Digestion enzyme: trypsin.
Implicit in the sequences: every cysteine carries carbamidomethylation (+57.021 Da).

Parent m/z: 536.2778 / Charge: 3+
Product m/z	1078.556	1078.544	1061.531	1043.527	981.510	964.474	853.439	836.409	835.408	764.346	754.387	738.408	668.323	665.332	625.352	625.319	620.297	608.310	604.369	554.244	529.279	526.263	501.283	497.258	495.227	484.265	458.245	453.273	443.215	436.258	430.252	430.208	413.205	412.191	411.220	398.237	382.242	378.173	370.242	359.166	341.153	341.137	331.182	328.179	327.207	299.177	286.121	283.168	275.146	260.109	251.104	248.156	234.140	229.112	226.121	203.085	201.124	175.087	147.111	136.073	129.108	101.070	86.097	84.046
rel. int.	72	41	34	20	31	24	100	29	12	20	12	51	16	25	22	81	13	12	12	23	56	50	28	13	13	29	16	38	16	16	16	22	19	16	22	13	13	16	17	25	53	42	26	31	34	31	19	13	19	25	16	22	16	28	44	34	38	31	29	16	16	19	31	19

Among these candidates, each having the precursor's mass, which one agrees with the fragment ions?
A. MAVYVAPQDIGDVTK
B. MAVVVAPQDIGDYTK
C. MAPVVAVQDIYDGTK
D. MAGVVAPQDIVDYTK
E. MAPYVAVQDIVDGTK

Which one? D, MAGVVAPQDIVDYTK.

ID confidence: secure, 99%
Ions assigned: 84.046: Q-NH3 immonium; 86.097: L/I immonium; 101.070: Q immonium; 147.111: y1; 175.087: a2; 203.085: b2; 226.121: int PQ; 248.156: y2; 260.109: b3; 327.207: int AGVV; 331.182: a4; 341.153: b4-H2O; 359.166: b4; 411.220: y3; 430.252: a5; 443.215: int DIVD; 458.245: b5; 501.283: a6; 526.263: y4; 529.279: b6; 608.310: b7-H2O; 625.319: y5; 665.332: y12-H2O(2+); 668.323: int PQDIVD; 738.408: y6; 754.387: b8; 835.408: y7-H2O; 836.409: y7-NH3; 853.439: y7; 964.474: b10-H2O; 981.510: y8; 1061.531: y9-NH3; 1078.544: y9